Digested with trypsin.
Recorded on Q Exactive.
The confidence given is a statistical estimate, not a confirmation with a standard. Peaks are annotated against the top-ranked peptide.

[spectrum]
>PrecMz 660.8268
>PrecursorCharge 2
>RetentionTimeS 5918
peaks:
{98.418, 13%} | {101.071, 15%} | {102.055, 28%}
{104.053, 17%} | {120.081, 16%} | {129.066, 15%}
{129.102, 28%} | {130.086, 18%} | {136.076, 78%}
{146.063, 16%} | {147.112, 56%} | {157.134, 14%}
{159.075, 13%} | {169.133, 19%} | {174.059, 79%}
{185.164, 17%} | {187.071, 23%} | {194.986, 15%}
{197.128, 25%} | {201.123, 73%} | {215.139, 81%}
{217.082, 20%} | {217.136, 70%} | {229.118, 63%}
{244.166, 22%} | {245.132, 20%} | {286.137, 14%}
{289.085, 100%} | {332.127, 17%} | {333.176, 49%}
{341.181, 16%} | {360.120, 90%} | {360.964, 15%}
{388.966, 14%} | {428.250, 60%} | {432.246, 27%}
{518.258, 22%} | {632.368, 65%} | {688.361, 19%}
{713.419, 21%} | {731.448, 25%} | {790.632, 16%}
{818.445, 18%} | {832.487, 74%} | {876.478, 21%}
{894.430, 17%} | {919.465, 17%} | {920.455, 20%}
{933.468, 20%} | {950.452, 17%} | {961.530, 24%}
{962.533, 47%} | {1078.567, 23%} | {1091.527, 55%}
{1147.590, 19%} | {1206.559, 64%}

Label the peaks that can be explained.
ion	m/z
imm E	102.055
imm M	104.053
y1-H2O	129.102
y1-NH3	130.086
a1	146.063
y1	147.112
b1	174.059
b2	289.085
a3	332.127
b3	360.120
y5	632.368
y6	731.448
y7	832.487
y8	961.530
y10	1147.590

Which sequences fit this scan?
[+42.0106]-MDAETVSELRK (98%)
Likely interfering peptide: IDGTDTWVVGEK (2+, m/z 660.33): b2 229.118, b3 286.137, y3 333.176, y4 432.246, y8 933.468, y10 1091.527, y11 1206.559